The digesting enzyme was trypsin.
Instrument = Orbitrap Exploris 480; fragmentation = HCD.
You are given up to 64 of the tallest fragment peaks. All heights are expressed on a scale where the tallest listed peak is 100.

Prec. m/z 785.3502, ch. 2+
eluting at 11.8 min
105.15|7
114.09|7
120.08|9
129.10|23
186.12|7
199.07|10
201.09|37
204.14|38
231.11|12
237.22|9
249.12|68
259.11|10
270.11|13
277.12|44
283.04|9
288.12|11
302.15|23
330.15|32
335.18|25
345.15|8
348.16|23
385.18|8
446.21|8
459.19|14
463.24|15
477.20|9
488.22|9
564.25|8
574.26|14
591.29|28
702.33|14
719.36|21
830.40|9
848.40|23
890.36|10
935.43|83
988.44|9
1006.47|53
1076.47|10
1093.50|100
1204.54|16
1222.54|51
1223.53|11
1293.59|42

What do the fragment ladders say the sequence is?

Precursor m/z = 785.3502, charge = 2+, neutral mass = 1568.686 Da.

For the y series, read from the C-terminus and start from water plus a proton (19.018):
y2 204.14: +185.12 = maybe G + K; order not shown
y3 335.18: +131.04 = M
y4 463.24: +128.06 = Q
y5 591.29: +128.05 = Q
y6 719.36: +128.07 = Q
y7 848.40: +129.04 = E
y8 935.43: +87.03 = S
y9 1006.47: +71.04 = A
y10 1093.50: +87.03 = S
y11 1222.54: +129.04 = E
y12 1293.59: +71.05 = A
The last y ion falls 276.10 short of MH+, which corresponds to maybe E + F; order not shown

b ions read from the N-terminal end; the starting point is a proton (1.007):
b2 277.12: +276.11 = maybe E + F; order not shown
b3 348.16: +71.04 = A
b4 477.20: +129.04 = E

That gives [276.11]AESASEQQQM[185.12]; these steps do not settle the rest.

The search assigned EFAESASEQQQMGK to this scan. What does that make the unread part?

EF weighs 276.111, for the gap of 276.11.
GK weighs 185.116, for the gap of 185.12.
Its calculated mass is 1568.678 Da, and the precursor gives 1568.686.

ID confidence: very high, 99%
Fragment matches:
1093.50 → y10
935.43 → y8
249.12 → a2
1006.47 → y9
1222.54 → y11
277.12 → b2
1293.59 → y12
204.14 → y2
201.09 → AE internal
330.15 → b3-H2O
591.29 → y5
335.18 → y3
848.40 → y7
348.16 → b3
129.10 → y1-H2O
719.36 → y6
1204.54 → y11-H2O
463.24 → y4
574.26 → y5-NH3
702.33 → y6-NH3
459.19 → b4-H2O
270.11 → AES-H2O internal
288.12 → AES internal
1076.47 → y10-NH3
259.11 → b2-H2O
120.08 → Imm-F
477.20 → b4
446.21 → y4-NH3
385.18 → QQQ internal
186.12 → y2-H2O